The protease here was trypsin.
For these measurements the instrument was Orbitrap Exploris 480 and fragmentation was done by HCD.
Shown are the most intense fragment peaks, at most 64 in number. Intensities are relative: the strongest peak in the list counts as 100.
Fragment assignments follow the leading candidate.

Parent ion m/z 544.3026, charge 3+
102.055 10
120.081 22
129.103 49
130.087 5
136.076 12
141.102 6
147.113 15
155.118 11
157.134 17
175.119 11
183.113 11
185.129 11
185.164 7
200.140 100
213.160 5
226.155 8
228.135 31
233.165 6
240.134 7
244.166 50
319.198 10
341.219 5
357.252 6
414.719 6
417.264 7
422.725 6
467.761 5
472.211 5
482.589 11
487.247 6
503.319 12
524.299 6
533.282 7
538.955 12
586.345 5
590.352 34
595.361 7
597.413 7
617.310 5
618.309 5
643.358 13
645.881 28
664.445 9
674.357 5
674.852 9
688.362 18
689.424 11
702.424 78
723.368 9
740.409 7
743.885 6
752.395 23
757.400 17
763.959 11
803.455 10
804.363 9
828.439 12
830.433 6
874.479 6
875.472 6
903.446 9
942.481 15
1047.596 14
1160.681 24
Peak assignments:
y(1) +K: 147.113
y(3) +TA: 319.198
y(5) +AI: 503.319
y(6) +S: 590.352
y(7) +V: 689.424
b(3) +FRL: 417.264
b(5) +PE: 643.358
b(6) +N: 757.400
b(7) +A: 828.439
b(7)++: 414.719
b(8) +N: 942.481
y(1)-H2O: 129.103
y(1)-NH3: 130.087
y(2)-H2O: 200.140
E immonium: 102.055
F immonium: 120.081
Candidate peptides:
#1 FRLPENANVSAITAK (secure, 99%)
Modifications: none | Elemental formula: C72H119N21O22 | Calculated monoisotopic mass: 1629.8839 Da | Precursor mass error: +1.3 ppm | Neutral mass: 1629.886 Da | Order not fixed by the main ion series: F1-L3, P4-E5, A11-I12, T13-A14